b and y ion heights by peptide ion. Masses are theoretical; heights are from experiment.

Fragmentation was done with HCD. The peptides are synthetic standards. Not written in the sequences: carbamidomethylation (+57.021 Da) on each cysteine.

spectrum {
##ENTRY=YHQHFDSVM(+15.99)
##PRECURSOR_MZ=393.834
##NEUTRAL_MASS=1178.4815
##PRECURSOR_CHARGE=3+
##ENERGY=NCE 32
#mz	relative abundance	ion
166.05	100.0	y1
265.12	2.5	y2
283.63	5.9	b4++
301.13	45.3	b2
357.16	4.2	b5++
414.67	37.5	b6++
429.19	21.4	b3
458.19	14.6	b7++
566.25	15.0	b4
713.32	2.6	b5
828.34	5.0	b6
915.37	3.7	b7
}

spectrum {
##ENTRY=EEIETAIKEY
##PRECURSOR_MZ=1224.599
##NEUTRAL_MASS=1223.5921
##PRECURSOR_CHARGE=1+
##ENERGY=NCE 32
#mz	relative abundance	ion
259.09	71.5	b2
372.18	47.8	b3
439.22	100.0	y3
501.22	33.8	b4
552.30	20.0	y4
602.27	30.3	b5
623.34	13.9	y5
673.30	69.1	b6
724.39	13.5	y6
786.39	14.2	b7
966.51	6.6	y8
1043.53	39.0	b9
}

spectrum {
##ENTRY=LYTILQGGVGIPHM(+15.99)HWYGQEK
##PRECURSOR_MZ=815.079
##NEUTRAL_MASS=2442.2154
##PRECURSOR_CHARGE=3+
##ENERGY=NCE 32
#mz	relative abundance	ion
147.11	12.8	y1
276.16	16.5	y2
277.15	78.2	b2
378.20	100.0	b3
461.24	28.9	y4
491.29	17.7	b4
604.37	6.8	b5
616.27	10.0	y9++
624.30	32.6	y5
664.80	90.7	y10++
721.34	5.8	y11++
749.85	16.8	y12++
810.38	32.0	y6
827.89	11.5	y14++
856.40	54.2	y15++
920.43	20.1	y16++
947.44	34.7	y7
976.98	44.8	y17++
1033.52	9.7	y18++
1084.04	12.9	y19++
1084.54	19.4	b19++
1094.47	13.8	y8
1231.53	6.6	y9
1328.58	78.4	y10
1498.69	10.2	y12
}

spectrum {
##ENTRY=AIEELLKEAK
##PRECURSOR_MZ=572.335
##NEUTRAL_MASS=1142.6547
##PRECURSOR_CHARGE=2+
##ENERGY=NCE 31
#mz	relative abundance	ion
147.11	12.2	y1
185.13	40.7	b2
218.15	25.7	y2
314.17	9.5	b3
347.19	8.5	y3
415.75	2.5	y7++
443.21	15.1	b4
475.29	16.4	y4
480.27	28.4	y8++
536.82	16.5	y9++
556.30	10.4	b5
588.37	22.7	y5
669.38	4.7	b6
701.46	24.9	y6
830.50	34.1	y7
926.52	15.2	b8
959.54	100.0	y8
997.56	5.3	b9
1072.62	1.0	y9
}

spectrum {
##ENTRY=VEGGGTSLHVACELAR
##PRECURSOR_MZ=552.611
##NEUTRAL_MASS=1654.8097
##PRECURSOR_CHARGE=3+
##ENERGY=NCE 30
#mz	relative abundance	ion
175.12	5.0	y1
229.12	18.7	b2
246.16	1.0	y2
286.14	1.0	b3
359.24	3.3	y3
478.24	12.2	y8++
488.28	1.8	y4
534.78	1.6	y9++
578.30	5.5	y10++
628.82	3.8	y11++
648.31	7.9	y5
657.34	5.9	y12++
685.85	5.2	y13++
714.36	100.0	y14++
719.35	27.7	y6
778.88	33.9	y15++
818.42	19.2	y7
838.41	1.4	b9
955.48	23.0	y8
1068.56	3.4	y9
1155.59	3.2	y10
}

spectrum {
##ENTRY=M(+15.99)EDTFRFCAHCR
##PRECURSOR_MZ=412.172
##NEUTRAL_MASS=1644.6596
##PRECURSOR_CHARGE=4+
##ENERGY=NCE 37
#mz	relative abundance	ion
175.12	78.9	y1
236.61	32.3	y3++
272.13	7.2	y4++
335.15	100.0	y2
336.15	17.1	y7+++
352.14	8.4	y5++
385.18	30.3	y8+++
418.86	15.6	y9+++
425.68	7.9	y6++
457.20	3.8	y10+++
472.20	64.2	b7++
472.21	64.2	y3
503.73	24.2	y7++
543.25	38.4	y4
577.26	47.9	y8++
627.78	16.3	y9++
685.30	6.6	y10++
703.28	15.2	y5
850.34	16.4	y6
}

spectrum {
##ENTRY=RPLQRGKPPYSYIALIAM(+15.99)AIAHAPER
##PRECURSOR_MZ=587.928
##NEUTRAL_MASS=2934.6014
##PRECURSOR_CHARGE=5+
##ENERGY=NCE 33
#mz	relative abundance	ion
175.12	54.2	y1
401.21	37.5	y3
432.74	10.1	y8++
472.25	35.6	y4
481.93	28.6	b12+++
506.26	24.1	y9++
541.77	68.5	y10++
581.65	17.3	y16+++
597.35	17.8	b10++
598.32	78.0	y11++
609.31	42.1	y5
640.86	30.1	b11++
654.86	65.5	y12++
680.35	78.9	y6
690.38	100.0	y13++
691.39	47.6	b18+++
722.40	83.4	b12++
778.94	17.6	b13++
793.43	34.0	y7
814.44	49.0	y22+++
814.46	49.0	b14++
864.47	38.5	y8
871.00	30.3	b15++
}

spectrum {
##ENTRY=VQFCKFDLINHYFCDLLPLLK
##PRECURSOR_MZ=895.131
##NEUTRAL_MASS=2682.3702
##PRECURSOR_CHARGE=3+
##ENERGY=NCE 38
#mz	relative abundance	ion
147.11	32.6	y1
228.13	69.3	b2
260.20	51.2	y2
373.28	9.7	y3
375.20	15.2	b3
470.33	100.0	y4
583.42	7.4	y5
663.33	1.9	b5
696.50	5.3	y6
701.85	4.5	b11++
783.38	7.7	b12++
810.40	4.5	b6
811.53	2.8	y7
856.92	3.0	b13++
925.42	10.6	b7
971.56	5.1	y8
994.45	18.3	b15++
1038.51	11.7	b8
1050.99	3.4	b16++
1118.63	10.4	y9
1151.59	5.1	b9
1265.63	7.1	b10
1281.69	4.7	y10
1418.75	2.2	y11
}